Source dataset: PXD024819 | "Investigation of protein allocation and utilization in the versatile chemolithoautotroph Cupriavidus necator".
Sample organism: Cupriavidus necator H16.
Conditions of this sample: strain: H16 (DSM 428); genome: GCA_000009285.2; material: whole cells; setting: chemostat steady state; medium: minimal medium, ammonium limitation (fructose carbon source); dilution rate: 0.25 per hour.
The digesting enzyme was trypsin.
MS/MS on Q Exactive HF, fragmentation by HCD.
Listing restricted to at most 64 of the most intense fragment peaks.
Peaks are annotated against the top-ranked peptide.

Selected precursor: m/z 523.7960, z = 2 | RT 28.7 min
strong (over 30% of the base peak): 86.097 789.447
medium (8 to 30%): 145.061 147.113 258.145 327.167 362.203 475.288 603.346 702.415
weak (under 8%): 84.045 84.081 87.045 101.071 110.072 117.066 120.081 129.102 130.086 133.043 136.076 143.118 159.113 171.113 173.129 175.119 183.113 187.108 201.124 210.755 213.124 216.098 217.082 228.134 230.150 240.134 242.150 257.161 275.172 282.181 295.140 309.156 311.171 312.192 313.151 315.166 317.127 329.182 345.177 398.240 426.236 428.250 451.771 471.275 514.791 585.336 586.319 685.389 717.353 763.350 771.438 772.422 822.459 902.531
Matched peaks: 84.045 imm. Q-NH3, 84.081 imm. K-NH3, 86.097 imm. L/I, 101.071 imm. Q, 117.066 a2, 129.102 y1-H2O, 130.086 y1-NH3, 143.118 internal GL-CO, 145.061 b2, 147.113 y1, 159.113 internal SV-CO, 171.113 internal GL, 173.129 internal LS-CO, 183.113 internal LS-H2O, 187.108 internal SV, 201.124 internal LS, 216.098 internal SQ, 228.134 internal VQ, 230.150 a3, 240.134 b3-H2O, 242.150 internal QI, 257.161 y2-H2O, 258.145 b3, 275.172 y2, 311.171 internal QIS-H2O, 315.166 internal SVQ, 327.167 b4-H2O, 329.182 internal QIS, 345.177 b4, 362.203 y3, 426.236 b5-H2O, 428.250 internal LSVQ, 451.771 y8++, 471.275 y9-H2O++, 475.288 y4, 514.791 parent-H2O++, 585.336 y5-H2O, 586.319 y5-NH3, 603.346 y5, 685.389 b7, 702.415 y6, 771.438 y7-H2O, 772.422 b8, 789.447 y7, 902.531 y8
What it could be: {"SGLSVQISQK": 0.99}
Mods: none
Molecular formula: C44H79N13O16
Monoisotopic mass: 1045.5768 Da
Precursor mass error: +0.6 ppm
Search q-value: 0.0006
Source protein: Large ribosomal subunit protein bL9 (rplI, Q0K9E8)
Protein's organism: Cupriavidus necator
Neutral mass: 1045.577 Da
Peptide ends: one end was not made by the enzyme
Residues whose order the peaks leave open: S1-G2